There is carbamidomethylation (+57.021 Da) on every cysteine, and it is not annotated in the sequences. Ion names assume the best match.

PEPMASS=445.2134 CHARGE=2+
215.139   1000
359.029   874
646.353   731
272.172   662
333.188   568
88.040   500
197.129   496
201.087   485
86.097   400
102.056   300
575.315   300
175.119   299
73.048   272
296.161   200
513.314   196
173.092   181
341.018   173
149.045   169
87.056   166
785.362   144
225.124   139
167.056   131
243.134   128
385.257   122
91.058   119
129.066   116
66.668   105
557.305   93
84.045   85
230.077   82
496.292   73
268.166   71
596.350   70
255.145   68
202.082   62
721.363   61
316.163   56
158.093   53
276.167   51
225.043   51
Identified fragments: y1 (175.12); y2 (272.17); y3 (385.26); y4 (513.31); b2 (230.08); y1-17 (158.09); y2-17 (255.15); y4-17 (496.29); y5-64 (596.35); a1 (87.06); a2 (202.08); imm. Q-17 (84.05); imm. L/I (86.10); imm. D (88.04)
Peptide matches:
* NDM(+15.99)QIPR (very high, 99%)
Chemical formula: C35H60N12O13S
Theoretical neutral mass: 888.4124 Da
Precursor error: -0.1 ppm
Share of listed intensity explained: 29%
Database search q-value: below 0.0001
Protein match: Large ribosomal subunit protein uL5 (rplE, A1B039)
Organism: Paracoccus denitrificans
Observed mass: 888.412 Da
Order not fixed by the main ion series: N1-D2

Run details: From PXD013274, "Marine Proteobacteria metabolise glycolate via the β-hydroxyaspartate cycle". Sample source (organism): Paracoccus denitrificans PD1222. Experimental condition: strain: PD1222; material: cells; time: mid-exponential phase; extract: SDS lysate, tryptic peptides (SP3). Protein cleavage by trypsin. Measurements were performed with Q Exactive as the instrument.